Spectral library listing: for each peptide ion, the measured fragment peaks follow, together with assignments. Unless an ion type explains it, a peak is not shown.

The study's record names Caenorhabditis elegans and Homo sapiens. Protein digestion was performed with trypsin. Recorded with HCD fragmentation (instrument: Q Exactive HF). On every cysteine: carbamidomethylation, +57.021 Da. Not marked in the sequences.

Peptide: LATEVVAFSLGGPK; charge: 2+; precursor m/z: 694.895
120.08	12	imm. F
147.11	6	y(1)+
155.08	9	internal GP
157.13	35	a(2)+
171.15	6	internal VV-CO
173.09	11	internal AT
185.13	55	b(2)+
199.14	7	internal VV
201.12	10	internal SL
203.10	22	internal TE-CO
213.09	16	internal TE-H2O
226.16	9	y(2)-H2O+
229.12	10	internal EV
231.10	64	internal TE
244.17	22	y(2)+
268.17	23	b(3)-H2O+
284.12	17	internal ATE-H2O
286.18	16	b(3)+
301.19	30	y(3)+
302.14	13	internal ATE
312.16	10	internal TEV-H2O
330.17	30	internal TEV
358.21	49	y(4)+
397.21	24	b(4)-H2O+
401.20	16	internal ATEV
415.22	19	b(4)+
471.29	20	y(5)+
496.28	12	b(5)-H2O+
514.29	6	b(5)+
558.33	33	y(6)+
705.39	47	y(7)+
776.43	91	y(8)+
875.50	100	y(9)+
974.57	47	y(10)+
1103.61	16	y(11)+
1204.66	13	y(12)+
How sure: confident

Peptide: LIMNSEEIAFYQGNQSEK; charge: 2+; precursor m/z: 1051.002
147.11	26	y(1)+
199.18	88	a(2)+
202.08	14	internal NS
227.18	75	b(2)+
246.09	23	internal MN
333.12	18	internal MNS
346.12	15	internal SEE
363.19	21	y(3)+
460.17	18	internal NSEE
491.25	15	y(4)+
605.29	13	y(5)+
645.28	13	y(6)-NH3+
662.31	76	y(6)+
773.35	30	y(7)-NH3+
790.37	35	y(7)+
800.35	14	b(7)-NH3+
953.43	77	y(8)+
1100.50	74	y(9)+
1154.50	19	y(10)-NH3+
1171.54	100	y(10)+
1284.63	38	y(11)+
1413.68	29	y(12)+
1629.75	23	y(14)+
1743.77	19	y(15)+
1874.79	13	y(16)+
How sure: confident

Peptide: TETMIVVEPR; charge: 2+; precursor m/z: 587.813
84.05	10	imm. E-H2O
86.10	100	imm. L/I
102.06	12	imm. E
175.12	27	y(1)+
203.10	22	a(2)+
231.10	26	b(2)+
272.17	36	y(2)+
314.13	11	b(3)-H2O+
332.14	15	b(3)+
500.29	10	y(4)+
599.35	22	y(5)+
712.44	15	y(6)+
944.53	14	y(8)+
How sure: confident

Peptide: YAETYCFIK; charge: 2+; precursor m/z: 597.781
84.05	6	imm. E-H2O
84.08	11	imm. K-NH3
86.10	53	imm. L/I
102.06	8	imm. E
120.08	20	imm. F
129.10	15	y(1)-H2O+
130.09	12	y(1)-NH3+
133.04	4	imm. C(cam)
136.08	100	imm. Y
147.11	23	y(1)+
207.11	47	a(2)+
235.11	16	b(2)+
260.20	6	y(2)+
308.11	3	internal CF
324.10	4	internal YC
407.27	5	y(3)+
567.30	6	y(4)+
730.36	4	y(5)+
831.42	7	y(6)+
960.45	8	y(7)+
1031.49	8	y(8)+
How sure: confident